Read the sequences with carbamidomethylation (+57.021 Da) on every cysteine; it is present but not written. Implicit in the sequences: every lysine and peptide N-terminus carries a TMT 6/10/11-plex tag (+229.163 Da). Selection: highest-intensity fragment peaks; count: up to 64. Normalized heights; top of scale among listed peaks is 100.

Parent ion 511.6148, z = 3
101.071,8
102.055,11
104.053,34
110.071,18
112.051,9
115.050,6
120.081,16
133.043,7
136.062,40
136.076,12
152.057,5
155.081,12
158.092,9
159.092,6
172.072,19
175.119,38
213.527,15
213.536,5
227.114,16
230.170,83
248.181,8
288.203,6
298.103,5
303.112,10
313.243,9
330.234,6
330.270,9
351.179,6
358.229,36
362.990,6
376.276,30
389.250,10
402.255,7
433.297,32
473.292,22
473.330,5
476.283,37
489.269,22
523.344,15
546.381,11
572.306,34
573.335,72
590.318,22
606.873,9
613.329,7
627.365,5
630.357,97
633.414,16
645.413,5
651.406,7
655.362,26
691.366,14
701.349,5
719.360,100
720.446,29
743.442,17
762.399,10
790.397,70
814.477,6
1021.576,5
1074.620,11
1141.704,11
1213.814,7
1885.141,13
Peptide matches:
1) QMTEAIGPSTIR, 0.99
Mods: only the fixed ones | From protein: Major vault protein (MVP, Q14764) | Protein positions: 797-808 | Taxon: Homo sapiens | Precursor neutral mass: 1531.823 Da
Marked peaks:
  101.071 imm. Q
  102.055 imm. E
  104.053 imm. M
  155.081 internal-GP
  158.092 y1-17
  175.119 y1
  230.170 intact tag
  288.203 y2
  330.234 a1
  358.229 b1
  389.250 y3
  476.283 y4
  489.269 b2
  572.306 b3-18
  573.335 y5
  590.318 b3
  613.329 y6-17
  630.357 y6
  691.366 a4
  701.349 b4-18
  719.360 b4
  743.442 y7
  762.399 a5
  790.397 b5
  814.477 y8

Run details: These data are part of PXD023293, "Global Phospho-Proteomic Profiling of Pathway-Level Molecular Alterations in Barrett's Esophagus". The origin of the sample is Homo sapiens. Protein digestion was performed with trypsin. For these measurements the instrument was Q Exactive HF-X. Fragment m/z values are singly charged equivalents where a charge could be assigned, and as recorded otherwise.